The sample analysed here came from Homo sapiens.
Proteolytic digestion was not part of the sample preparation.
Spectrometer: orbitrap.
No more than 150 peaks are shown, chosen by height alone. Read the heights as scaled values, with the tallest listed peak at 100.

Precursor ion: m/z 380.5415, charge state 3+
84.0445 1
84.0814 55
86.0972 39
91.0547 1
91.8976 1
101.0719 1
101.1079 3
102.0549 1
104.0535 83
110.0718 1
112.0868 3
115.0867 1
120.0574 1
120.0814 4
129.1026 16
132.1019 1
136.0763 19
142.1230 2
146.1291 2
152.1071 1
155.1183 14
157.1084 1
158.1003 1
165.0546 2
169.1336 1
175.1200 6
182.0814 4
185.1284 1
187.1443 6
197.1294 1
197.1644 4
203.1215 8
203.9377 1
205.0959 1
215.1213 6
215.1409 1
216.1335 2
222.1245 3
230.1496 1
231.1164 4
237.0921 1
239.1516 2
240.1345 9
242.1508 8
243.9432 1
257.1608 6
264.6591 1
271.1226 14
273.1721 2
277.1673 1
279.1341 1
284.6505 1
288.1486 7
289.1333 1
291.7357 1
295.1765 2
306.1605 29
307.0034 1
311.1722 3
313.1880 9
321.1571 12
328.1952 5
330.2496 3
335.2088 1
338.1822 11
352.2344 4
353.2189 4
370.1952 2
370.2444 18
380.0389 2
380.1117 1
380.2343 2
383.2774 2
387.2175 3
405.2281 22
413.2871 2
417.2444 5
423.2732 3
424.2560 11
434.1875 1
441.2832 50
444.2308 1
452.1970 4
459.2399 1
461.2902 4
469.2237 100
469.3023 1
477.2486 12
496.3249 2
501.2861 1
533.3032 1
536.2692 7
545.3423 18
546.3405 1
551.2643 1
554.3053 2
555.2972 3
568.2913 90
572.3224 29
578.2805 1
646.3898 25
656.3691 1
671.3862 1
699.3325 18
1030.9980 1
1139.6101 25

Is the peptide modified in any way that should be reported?
No, there is none to report.

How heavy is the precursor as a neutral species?
1138.603 Da; that is (m/z − 1.00728) times 3.

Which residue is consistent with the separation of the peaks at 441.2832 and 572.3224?
With a residue mass of 131.0405, methionine (M) matches the gap of 131.0392.

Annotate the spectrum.
469.2237 → y3
568.2913 → y4
104.0535 → imm. M
84.0814 → imm. K-NH3
441.2832 → b4
86.0972 → imm. L/I
572.3224 → b5
1139.6101 → precursor
136.0763 → imm. Y
370.2444 → b3
699.3325 → y5
321.1571 → y2-NH3
338.1822 → y2
424.2560 → b4-NH3
313.1880 → int QLA
240.1345 → b2-NH3
242.1508 → int QL
203.1215 → int MV-CO
288.1486 → int MR
257.1608 → b2
352.2344 → b3-H2O
452.1970 → y3-NH3
353.2189 → b3-NH3
182.0814 → y1
231.1164 → int MV
555.2972 → b5-NH3
101.1079 → a1
112.0868 → imm. R-NH3
423.2732 → b4-H2O
387.2175 → int VMR
413.2871 → a4
239.1516 → b2-H2O
101.0719 → imm. Q
84.0445 → imm. Q-NH3
444.2308 → int QLAM
551.2643 → y4-NH3
671.3862 → b6
284.6505 → y4 2+
185.1284 → int LA

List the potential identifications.
KQLAMVMRY
Estimated probability: 0.99
Not ruled out: none close

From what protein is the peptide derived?
Glia-derived nexin (SERPINE2, P07093), residues 75 to 83.

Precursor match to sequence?
Since the calculated m/z is 380.5403, the error works out to +3.1 ppm.